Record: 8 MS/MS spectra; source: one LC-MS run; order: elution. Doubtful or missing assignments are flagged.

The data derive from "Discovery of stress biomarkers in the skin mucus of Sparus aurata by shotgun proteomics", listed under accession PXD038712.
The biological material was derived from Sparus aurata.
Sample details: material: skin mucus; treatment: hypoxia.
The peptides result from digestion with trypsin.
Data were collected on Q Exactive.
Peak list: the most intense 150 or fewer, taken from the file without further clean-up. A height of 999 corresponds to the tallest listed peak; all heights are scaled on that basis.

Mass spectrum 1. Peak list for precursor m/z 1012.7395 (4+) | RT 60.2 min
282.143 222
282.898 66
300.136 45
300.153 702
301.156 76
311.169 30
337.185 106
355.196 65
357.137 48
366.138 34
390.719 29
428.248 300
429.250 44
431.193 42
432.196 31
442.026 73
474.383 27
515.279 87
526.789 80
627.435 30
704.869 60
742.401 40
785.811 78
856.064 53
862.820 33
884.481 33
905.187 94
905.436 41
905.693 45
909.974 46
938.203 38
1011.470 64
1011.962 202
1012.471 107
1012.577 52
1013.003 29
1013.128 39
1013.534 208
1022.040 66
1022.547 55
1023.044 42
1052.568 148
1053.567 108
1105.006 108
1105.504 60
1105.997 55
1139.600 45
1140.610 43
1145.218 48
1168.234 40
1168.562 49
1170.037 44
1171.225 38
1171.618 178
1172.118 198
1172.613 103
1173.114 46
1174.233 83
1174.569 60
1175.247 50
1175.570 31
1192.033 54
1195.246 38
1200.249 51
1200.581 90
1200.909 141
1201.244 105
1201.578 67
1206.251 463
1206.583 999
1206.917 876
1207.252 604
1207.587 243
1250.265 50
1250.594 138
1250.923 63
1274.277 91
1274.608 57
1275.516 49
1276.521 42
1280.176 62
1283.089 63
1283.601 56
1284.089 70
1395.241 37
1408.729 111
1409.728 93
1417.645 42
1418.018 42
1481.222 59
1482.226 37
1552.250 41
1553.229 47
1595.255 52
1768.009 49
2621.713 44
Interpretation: none found

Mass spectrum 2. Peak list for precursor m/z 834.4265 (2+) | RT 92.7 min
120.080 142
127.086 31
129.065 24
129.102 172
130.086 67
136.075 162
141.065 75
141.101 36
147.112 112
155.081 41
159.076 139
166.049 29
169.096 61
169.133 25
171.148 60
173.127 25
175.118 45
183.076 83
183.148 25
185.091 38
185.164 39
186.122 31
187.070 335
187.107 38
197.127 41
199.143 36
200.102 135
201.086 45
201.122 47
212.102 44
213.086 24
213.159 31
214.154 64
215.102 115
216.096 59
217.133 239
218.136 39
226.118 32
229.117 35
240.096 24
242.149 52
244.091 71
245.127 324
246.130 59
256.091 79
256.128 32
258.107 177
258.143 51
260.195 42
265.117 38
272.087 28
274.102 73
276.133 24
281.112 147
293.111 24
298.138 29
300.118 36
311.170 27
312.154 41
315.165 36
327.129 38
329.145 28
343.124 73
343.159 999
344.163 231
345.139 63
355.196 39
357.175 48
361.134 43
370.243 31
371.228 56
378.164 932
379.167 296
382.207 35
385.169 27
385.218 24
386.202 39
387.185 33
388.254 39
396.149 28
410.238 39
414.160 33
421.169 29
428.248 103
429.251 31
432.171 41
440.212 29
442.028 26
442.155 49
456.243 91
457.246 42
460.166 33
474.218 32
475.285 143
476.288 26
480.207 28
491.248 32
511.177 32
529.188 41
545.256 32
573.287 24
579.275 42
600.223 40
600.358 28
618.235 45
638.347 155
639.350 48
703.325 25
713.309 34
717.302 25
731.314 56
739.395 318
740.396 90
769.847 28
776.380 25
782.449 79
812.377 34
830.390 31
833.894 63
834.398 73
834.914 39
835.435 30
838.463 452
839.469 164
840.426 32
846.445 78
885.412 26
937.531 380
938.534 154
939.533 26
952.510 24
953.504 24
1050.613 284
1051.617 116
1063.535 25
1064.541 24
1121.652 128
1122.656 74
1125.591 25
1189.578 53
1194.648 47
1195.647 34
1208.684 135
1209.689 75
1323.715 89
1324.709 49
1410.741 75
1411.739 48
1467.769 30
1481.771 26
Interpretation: unassigned

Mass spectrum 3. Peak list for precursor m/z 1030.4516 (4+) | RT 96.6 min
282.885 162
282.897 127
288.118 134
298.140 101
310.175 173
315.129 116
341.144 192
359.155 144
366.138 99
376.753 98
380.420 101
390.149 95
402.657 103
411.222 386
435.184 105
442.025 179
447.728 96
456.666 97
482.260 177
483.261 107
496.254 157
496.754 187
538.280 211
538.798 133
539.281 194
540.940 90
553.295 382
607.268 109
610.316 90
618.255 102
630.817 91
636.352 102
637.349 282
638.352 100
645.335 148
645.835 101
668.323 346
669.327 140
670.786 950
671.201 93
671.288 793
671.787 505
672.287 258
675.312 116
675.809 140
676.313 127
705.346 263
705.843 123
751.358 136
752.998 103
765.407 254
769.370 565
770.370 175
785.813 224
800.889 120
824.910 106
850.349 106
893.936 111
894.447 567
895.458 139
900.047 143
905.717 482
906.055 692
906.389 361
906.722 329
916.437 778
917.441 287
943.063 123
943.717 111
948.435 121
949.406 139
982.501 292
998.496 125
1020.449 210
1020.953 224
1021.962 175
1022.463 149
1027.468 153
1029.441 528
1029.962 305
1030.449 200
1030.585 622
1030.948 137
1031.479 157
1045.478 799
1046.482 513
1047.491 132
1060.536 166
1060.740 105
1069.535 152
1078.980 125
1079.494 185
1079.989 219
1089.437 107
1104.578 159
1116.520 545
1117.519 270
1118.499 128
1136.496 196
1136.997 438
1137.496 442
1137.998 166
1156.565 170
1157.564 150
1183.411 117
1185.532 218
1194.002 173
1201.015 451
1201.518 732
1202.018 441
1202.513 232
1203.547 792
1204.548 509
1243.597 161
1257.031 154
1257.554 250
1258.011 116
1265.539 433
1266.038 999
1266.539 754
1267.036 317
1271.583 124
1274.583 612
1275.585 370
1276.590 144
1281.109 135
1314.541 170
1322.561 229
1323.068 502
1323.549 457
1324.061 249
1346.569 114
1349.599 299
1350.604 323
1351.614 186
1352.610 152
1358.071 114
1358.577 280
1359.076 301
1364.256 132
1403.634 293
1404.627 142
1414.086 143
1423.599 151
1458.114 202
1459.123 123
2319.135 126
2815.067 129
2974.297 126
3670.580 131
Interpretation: unassigned

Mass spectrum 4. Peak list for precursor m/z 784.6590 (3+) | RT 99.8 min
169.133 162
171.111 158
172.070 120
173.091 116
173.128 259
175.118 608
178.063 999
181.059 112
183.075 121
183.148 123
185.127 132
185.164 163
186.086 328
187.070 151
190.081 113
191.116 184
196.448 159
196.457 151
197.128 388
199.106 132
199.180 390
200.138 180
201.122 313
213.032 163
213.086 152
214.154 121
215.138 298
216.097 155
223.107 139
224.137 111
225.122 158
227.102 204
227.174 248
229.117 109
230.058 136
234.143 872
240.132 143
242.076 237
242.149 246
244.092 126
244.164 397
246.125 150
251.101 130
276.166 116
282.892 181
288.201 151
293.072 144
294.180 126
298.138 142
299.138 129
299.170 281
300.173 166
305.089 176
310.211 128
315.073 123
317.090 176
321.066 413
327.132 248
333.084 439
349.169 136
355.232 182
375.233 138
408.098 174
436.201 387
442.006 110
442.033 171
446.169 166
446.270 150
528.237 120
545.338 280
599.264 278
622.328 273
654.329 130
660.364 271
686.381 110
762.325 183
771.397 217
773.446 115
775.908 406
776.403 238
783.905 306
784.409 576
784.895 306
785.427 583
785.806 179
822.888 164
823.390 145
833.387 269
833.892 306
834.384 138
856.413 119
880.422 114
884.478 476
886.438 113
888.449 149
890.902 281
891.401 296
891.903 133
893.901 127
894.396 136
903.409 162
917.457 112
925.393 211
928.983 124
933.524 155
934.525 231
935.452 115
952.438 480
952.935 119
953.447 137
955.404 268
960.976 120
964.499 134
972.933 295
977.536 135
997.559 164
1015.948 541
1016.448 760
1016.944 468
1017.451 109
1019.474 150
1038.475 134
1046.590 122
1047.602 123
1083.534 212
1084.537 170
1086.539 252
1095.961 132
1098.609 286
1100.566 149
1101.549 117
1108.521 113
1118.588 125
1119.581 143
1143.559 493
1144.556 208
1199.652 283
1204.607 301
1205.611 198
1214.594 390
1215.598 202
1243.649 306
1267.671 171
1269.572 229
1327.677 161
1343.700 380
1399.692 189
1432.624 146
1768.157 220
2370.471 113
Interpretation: none found

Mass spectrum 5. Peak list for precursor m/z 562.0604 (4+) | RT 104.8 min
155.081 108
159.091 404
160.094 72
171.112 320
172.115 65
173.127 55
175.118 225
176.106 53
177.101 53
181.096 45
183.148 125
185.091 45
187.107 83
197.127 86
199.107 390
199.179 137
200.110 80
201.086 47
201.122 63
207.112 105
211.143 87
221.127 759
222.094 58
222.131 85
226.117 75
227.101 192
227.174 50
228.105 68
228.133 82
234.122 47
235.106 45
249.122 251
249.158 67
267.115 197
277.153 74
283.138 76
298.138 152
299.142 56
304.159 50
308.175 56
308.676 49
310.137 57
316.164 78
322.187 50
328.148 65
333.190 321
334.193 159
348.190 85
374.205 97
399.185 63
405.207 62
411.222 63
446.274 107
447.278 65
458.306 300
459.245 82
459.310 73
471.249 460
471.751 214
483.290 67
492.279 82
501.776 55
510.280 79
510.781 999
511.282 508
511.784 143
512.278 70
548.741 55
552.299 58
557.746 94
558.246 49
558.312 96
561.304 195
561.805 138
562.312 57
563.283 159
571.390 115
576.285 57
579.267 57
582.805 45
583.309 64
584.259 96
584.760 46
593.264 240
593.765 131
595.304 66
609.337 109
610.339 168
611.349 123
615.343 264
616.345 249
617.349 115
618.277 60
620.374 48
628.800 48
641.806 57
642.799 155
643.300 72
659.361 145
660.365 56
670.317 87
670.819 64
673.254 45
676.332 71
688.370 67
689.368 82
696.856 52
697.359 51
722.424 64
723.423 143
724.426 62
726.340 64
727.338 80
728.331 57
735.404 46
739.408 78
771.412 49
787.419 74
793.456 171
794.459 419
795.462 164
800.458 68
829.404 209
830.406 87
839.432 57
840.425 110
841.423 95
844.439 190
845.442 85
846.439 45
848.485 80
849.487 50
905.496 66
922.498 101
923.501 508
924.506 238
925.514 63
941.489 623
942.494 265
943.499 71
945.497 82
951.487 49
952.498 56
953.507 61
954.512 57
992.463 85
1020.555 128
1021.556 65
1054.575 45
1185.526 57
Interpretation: unassigned
Seems to contain ions of: TPEALYLWK (2+, m/z 560.81): b(2) = 199.11, b(3) = 328.15, y(2) = 333.19, b(4) = 399.19, y(3) = 446.27, y(4) = 609.34, y(5) = 722.42, y(6) = 793.46, y(7) = 922.50

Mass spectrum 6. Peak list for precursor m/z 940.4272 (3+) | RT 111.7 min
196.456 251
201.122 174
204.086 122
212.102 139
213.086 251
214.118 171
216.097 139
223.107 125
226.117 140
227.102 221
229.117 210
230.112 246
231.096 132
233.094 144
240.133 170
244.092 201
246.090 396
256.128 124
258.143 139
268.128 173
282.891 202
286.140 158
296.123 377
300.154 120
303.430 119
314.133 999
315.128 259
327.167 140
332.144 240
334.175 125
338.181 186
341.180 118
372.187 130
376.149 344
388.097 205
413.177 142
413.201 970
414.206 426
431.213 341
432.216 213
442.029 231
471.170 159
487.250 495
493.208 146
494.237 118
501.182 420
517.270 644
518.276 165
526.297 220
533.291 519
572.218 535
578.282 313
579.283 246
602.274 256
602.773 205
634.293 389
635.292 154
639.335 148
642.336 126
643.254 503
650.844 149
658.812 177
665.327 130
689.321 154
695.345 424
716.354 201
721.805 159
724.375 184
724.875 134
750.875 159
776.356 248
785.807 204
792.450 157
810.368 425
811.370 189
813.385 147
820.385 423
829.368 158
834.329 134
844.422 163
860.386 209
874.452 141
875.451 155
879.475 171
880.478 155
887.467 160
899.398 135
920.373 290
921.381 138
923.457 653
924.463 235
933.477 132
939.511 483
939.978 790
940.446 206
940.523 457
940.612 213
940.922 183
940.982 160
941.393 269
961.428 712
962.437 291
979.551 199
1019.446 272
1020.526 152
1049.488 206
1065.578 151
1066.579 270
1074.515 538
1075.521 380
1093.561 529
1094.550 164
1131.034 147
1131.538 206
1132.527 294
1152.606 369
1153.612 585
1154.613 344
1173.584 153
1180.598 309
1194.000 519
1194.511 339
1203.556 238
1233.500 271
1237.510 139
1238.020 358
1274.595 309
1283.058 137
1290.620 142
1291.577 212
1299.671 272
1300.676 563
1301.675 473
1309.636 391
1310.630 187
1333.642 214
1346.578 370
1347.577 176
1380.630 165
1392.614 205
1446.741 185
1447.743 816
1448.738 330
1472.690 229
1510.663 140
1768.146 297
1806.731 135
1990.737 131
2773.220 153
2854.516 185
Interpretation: unidentified

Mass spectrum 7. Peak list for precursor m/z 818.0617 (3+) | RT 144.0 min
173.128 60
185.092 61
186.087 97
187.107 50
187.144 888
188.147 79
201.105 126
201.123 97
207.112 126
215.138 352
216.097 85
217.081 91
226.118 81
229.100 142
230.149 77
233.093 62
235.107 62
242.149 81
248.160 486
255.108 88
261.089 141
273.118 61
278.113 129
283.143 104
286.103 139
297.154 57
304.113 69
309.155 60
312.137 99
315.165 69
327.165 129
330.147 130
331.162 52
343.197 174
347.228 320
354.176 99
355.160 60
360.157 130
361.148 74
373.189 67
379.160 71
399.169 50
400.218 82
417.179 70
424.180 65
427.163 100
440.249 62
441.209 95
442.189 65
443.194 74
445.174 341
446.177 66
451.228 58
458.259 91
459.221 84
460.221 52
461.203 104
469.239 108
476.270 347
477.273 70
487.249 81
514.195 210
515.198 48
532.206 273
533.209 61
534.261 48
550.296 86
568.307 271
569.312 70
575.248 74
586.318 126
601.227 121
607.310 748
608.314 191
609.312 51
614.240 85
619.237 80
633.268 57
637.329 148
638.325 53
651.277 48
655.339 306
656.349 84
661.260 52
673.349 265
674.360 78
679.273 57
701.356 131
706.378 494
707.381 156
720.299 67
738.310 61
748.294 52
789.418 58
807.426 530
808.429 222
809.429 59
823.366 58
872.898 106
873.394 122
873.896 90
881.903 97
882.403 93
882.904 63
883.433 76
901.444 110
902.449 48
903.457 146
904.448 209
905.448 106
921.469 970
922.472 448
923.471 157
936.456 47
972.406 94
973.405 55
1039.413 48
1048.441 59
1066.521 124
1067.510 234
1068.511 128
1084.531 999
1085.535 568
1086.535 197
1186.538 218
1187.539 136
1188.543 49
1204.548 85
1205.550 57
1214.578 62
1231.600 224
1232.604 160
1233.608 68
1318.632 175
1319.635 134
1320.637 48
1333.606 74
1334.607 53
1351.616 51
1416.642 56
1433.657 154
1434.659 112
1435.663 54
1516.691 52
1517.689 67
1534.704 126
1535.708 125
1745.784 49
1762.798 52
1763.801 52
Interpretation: no confident match

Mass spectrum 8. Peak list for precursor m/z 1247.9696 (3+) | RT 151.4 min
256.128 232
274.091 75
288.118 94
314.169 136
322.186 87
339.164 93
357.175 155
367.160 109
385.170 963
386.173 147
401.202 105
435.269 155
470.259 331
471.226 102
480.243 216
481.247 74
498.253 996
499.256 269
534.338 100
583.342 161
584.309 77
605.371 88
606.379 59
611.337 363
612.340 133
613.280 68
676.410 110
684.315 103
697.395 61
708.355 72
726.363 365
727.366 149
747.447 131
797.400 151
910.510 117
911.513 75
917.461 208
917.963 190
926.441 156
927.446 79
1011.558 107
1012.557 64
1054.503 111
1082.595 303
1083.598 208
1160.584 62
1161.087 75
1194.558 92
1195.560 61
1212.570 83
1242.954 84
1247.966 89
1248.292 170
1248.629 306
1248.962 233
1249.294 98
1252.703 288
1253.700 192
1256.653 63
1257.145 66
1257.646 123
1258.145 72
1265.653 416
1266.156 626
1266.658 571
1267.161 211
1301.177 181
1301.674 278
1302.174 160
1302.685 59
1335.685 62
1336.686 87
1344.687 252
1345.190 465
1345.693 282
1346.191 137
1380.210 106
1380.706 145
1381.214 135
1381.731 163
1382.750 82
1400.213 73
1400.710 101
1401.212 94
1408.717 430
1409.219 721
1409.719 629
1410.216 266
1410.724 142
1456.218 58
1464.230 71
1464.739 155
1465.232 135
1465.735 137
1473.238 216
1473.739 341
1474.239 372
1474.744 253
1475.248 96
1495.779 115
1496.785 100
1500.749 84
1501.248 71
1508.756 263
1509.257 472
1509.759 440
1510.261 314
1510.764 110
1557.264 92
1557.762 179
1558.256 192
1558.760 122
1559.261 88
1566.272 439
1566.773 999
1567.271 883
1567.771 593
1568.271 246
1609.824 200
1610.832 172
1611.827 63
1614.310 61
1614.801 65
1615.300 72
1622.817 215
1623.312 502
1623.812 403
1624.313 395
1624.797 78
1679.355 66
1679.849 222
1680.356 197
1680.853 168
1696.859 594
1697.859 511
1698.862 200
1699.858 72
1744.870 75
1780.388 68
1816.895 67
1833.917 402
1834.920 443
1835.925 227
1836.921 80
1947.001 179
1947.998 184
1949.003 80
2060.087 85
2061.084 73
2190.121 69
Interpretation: PSAELIDAEGASAPLMELLHSNNEGIATYAAAVLFR 0.90
Labelled peaks: y(2) = 322.19, y(3) = 435.27, y(4) = 534.34, y(5) = 605.37, y(6) = 676.41, y(7) = 747.45, y(8) = 910.51, y(9) = 1011.56, y(10) = 1082.60, y(12) = 1252.70, y(14) = 1495.78, y(15) = 1609.82, y(16) = 1696.86, y(17) = 1833.92, y(17) 2+ = 917.46, y(18) = 1947.00, y(19) = 2060.09, y(21) 2+ = 1160.58, y(23) 2+ = 1265.65, y(24) 2+ = 1301.18, y(25) 2+ = 1344.69, y(26) 2+ = 1380.21, y(27) 2+ = 1408.72, y(28) 2+ = 1473.24, y(29) 2+ = 1508.76, y(30) 2+ = 1566.27, y(31) 2+ = 1622.82, b(3) = 256.13, b(4) = 385.17, b(5) = 498.25, b(6) = 611.34, b(7) = 726.36, b(8) = 797.40, b(9) = 926.44, b(11) = 1054.50, b(13) = 1212.57, y(17)-NH3 = 1816.90, y(23)-H2O 2+ = 1256.65, y(25)-H2O 2+ = 1335.69, y(27)-NH3 2+ = 1400.21, y(28)-H2O 2+ = 1464.23, y(30)-H2O 2+ = 1557.26, y(31)-NH3 2+ = 1614.31, b(4)-H2O = 367.16, b(5)-H2O = 480.24, b(7)-H2O = 708.36, b(13)-H2O = 1194.56, a(4) = 357.18, a(5) = 470.26, a(6) = 583.34, p 3+ = 1247.97, int(SAE) = 288.12, int(AEL) = 314.17, int(SAEL) = 401.20, int(PLME) = 471.23, int(PLMEL) = 584.31, int(PLMELL) = 697.40, b(4) M+1 = 386.17, b(5)-H2O M+1 = 481.25, b(5) M+1 = 499.26, y(5) M+1 = 606.38, b(6) M+1 = 612.34, b(7) M+1 = 727.37, y(8) M+1 = 911.51, y(17) 2+ M+1 = 917.96, b(9) M+1 = 927.45, y(9) M+1 = 1012.56, y(10) M+1 = 1083.60, y(21) 2+ M+1 = 1161.09, b(13)-H2O M+1 = 1195.56, p 3+ M+1 = 1248.29, p 3+ M+2 = 1248.63, p 3+ M+3 = 1248.96, y(12) M+1 = 1253.70, y(23)-H2O 2+ M+1 = 1257.15, y(23)-H2O 2+ M+2 = 1257.65, y(23)-H2O 2+ M+3 = 1258.15, y(23) 2+ M+1 = 1266.16, y(23) 2+ M+2 = 1266.66, y(23) 2+ M+3 = 1267.16, y(24) 2+ M+1 = 1301.67, y(24) 2+ M+2 = 1302.17, y(24) 2+ M+3 = 1302.69, y(25) 2+ M+1 = 1345.19, y(25) 2+ M+2 = 1345.69, y(25) 2+ M+3 = 1346.19, y(26) 2+ M+1 = 1380.71, y(26) 2+ M+2 = 1381.21, y(27)-NH3 2+ M+1 = 1400.71, y(27)-NH3 2+ M+2 = 1401.21, y(27) 2+ M+1 = 1409.22, y(27) 2+ M+2 = 1409.72, y(27) 2+ M+3 = 1410.22, y(28)-H2O 2+ M+1 = 1464.74, y(28)-H2O 2+ M+2 = 1465.23, y(28)-H2O 2+ M+3 = 1465.74, y(28) 2+ M+1 = 1473.74, y(28) 2+ M+2 = 1474.24, y(28) 2+ M+3 = 1474.74, y(14) M+1 = 1496.79, y(29) 2+ M+1 = 1509.26, y(29) 2+ M+2 = 1509.76, y(29) 2+ M+3 = 1510.26, y(30)-H2O 2+ M+1 = 1557.76, y(30)-H2O 2+ M+2 = 1558.26, y(30)-H2O 2+ M+3 = 1558.76, y(30) 2+ M+1 = 1566.77, y(30) 2+ M+2 = 1567.27, y(30) 2+ M+3 = 1567.77, y(15) M+1 = 1610.83, y(15) M+2 = 1611.83, y(31)-NH3 2+ M+1 = 1614.80, y(31)-NH3 2+ M+2 = 1615.30, y(31) 2+ M+1 = 1623.31, y(31) 2+ M+2 = 1623.81, y(31) 2+ M+3 = 1624.31, y(16) M+1 = 1697.86, y(16) M+2 = 1698.86, y(16) M+3 = 1699.86, y(17) M+1 = 1834.92, y(17) M+2 = 1835.93, y(17) M+3 = 1836.92, y(18) M+1 = 1948.00, y(18) M+2 = 1949.00, y(19) M+1 = 2061.08